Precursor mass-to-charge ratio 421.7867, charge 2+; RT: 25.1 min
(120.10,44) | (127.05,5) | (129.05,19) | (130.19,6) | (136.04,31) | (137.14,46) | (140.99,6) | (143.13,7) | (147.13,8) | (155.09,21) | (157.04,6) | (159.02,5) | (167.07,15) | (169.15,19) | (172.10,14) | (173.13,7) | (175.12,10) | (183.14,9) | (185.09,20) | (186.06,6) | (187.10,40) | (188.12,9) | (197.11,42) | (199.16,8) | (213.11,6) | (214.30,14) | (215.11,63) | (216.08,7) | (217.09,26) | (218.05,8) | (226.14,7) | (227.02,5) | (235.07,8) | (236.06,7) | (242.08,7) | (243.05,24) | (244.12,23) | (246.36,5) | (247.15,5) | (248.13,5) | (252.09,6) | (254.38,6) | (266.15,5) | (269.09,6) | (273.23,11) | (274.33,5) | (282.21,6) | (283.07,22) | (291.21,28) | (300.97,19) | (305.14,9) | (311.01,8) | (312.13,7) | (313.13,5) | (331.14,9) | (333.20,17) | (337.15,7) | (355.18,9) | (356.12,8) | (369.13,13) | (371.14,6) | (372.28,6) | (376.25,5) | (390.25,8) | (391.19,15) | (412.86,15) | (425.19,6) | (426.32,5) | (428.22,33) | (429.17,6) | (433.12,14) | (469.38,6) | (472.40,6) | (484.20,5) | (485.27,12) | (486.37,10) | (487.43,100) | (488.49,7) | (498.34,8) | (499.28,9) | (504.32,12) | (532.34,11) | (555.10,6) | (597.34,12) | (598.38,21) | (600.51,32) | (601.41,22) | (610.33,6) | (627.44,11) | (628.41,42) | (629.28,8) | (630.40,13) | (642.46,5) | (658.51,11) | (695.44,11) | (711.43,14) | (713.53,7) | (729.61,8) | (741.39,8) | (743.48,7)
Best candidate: ELLPVK[+8.0142]K[+8.0142] (prob. 0.99)
Molecular formula: C27[13C]12H71N5[15N]4O10
Error: -2.3 ppm
Share of listed intensity explained: 28%
Bonds covered: 6 of 6
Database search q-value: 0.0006
Protein's organism: Homo sapiens
Peak annotations: y1-H2O 137.14, y1 155.09, a2 215.11, b2 243.05, y2-H2O 273.23, y2 291.21, y5^2+ 300.97, y3-H2O 372.28, y3 390.25, precursor-H2O^2+ 412.86, y4 487.43, y4 M+1 488.49, y5 600.51, y6 713.53

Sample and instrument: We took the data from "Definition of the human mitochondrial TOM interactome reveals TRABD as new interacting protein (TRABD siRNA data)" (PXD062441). This one is from Homo sapiens. Sample details: strain: HEK293 Flp-In T-REx; material: whole cell lysate; medium: SILAC DMEM high glucose with 10% dialyzed FBS; time: 72 h after siRNA transfection; silac mix: TRABD siRNA versus non-targeting siRNA. Peptides were generated by digestion with trypsin. Spectra were recorded on Orbitrap Ascend using HCD fragmentation. Low-resolution MS/MS; allow 0.5 m/z on fragment masses.